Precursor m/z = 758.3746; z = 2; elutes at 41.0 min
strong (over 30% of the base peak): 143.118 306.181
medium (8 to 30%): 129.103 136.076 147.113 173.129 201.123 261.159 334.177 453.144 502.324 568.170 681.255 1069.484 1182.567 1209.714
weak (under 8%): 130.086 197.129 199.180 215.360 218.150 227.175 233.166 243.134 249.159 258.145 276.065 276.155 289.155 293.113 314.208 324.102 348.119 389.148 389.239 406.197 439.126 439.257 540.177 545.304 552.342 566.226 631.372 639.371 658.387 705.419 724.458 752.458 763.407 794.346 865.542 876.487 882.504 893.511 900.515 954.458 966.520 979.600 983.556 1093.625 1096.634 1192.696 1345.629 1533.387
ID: [Carbamidomethyl]-IYIDC[Carbamidomethyl]YEIIEK
Confidence in the match: 0.85
Modifications: carbamidomethylation on the N-terminus and carbamidomethylation on C5
Elemental formula: C69H106N14O22S
Calculated mass: 1514.7327 Da
Error: +1.3 ppm
Backbone bonds with an ion: 9 of 10
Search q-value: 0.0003
Taxon: Mus musculus
Measured neutral mass: 1514.735 Da
Order not shown by the fragments: C5-Y6
Peak labels: y1 +K 147.113; y2 +E 276.155; y3 +I 389.239; y4 +I 502.324; y5 +E 631.372; y7 +C[Carbamidomethyl]Y 954.458; y8 +D 1069.484; y9 +I 1182.567; y10 +Y 1345.629; b2 +[Carbamidomethyl]-IY 334.177; y1-H2O 129.103; y1-NH3 130.086; y2-H2O 258.145; a1 143.118; a2 306.181; internal II-CO 199.180; internal II 227.175; internal EI 243.134; internal DC[Carbamidomethyl] 276.065; internal YE 293.113; internal C[Carbamidomethyl]Y 324.102; internal IDC[Carbamidomethyl] 389.148; internal YEI 406.197; internal DC[Carbamidomethyl]Y 439.126; internal C[Carbamidomethyl]YE 453.144; internal C[Carbamidomethyl]YEI 566.226; internal DC[Carbamidomethyl]YE 568.170; imm. Y 136.076

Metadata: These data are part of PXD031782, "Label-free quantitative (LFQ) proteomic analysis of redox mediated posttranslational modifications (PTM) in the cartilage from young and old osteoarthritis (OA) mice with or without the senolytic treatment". Sample species: Mus musculus. Experimental condition: strain: C57BL/6; material: knee joint cartilage; health: osteoarthritis (anterior cruciate ligament transection). The peptides come from proteins digested with trypsin. The spectra were recorded on Q Exactive HF.